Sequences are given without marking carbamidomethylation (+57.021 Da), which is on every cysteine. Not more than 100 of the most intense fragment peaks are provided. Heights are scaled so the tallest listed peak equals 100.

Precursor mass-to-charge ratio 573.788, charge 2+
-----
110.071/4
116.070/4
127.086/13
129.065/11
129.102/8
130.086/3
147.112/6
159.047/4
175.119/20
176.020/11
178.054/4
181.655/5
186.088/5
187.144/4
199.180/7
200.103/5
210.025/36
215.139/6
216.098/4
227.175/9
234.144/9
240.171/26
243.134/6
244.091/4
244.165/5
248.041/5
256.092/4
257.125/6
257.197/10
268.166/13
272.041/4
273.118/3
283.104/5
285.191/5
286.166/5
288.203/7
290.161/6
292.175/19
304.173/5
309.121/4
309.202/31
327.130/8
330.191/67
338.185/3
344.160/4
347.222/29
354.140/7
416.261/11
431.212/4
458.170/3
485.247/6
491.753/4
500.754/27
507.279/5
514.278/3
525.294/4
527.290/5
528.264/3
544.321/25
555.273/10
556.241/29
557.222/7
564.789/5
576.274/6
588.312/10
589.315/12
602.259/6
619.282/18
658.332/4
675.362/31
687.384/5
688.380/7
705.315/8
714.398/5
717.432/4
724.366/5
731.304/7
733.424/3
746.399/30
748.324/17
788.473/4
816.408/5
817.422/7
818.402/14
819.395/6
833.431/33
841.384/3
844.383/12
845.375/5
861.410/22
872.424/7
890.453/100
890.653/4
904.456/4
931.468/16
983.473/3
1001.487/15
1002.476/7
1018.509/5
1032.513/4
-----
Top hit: GAQGSAMQQLR - near certain, 99%
Molecular formula: C45H79N17O16S | Intensity explained: 32% | Taxon: Mycobacterium tuberculosis | Order not shown by the fragments: G1-A2
Assigned peaks: b2 (129.065); y1 (175.119); int GSA (216.098); b3 (257.125); int QGS (273.118); y2 (288.203); y5^2 (338.185); y3 (416.261); y9-18^2 (500.754); y4-17 (527.290); y4 (544.321); y5-17 (658.332); y5 (675.362); y6 (746.399); y7-17 (816.408); y7 (833.431); y8 (890.453); y9-17 (1001.487); y9 (1018.509)

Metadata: This sample is of Mycobacterium tuberculosis H37Rv origin. Proteins were subjected to digestion with trypsin. The mass spectrometer used for acquisition was Orbitrap Eclipse.